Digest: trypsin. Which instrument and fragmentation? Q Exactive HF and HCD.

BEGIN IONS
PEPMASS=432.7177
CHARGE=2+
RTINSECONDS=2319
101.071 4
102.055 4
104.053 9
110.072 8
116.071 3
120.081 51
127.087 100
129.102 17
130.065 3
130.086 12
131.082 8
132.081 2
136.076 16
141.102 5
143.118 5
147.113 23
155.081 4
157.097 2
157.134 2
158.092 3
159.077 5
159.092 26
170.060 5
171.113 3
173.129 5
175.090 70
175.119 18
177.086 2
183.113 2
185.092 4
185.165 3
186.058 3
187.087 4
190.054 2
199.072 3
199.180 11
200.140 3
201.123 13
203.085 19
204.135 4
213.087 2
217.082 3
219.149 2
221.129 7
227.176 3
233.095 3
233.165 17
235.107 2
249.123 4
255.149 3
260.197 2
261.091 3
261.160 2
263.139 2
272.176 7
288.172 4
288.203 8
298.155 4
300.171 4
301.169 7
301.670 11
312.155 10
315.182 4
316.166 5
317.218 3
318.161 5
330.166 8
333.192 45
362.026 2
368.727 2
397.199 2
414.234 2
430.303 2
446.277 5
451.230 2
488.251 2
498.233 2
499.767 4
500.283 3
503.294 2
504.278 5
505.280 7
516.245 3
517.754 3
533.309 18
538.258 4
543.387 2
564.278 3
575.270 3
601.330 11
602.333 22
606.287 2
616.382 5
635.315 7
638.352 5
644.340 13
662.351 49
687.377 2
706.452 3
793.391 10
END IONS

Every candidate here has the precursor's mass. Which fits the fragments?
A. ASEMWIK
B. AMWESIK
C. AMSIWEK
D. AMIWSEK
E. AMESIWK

Candidate E, AMESIWK.

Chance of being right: 99%
Annotation: y1 (147.11), y2 (333.19), y3 (446.28), y4 (533.31), y5 (662.35), y6 (793.39), y6(2+) (397.20), b2 (203.09), y1-18 (129.10), y1-17 (130.09), y2-18 (315.18), y2-17 (316.17), y5-18 (644.34), a2 (175.09), int ESI-18 (312.16), int ESI (330.17), int ESIW (516.25), imm(E) (102.06), imm(M) (104.05), imm(W) (159.09)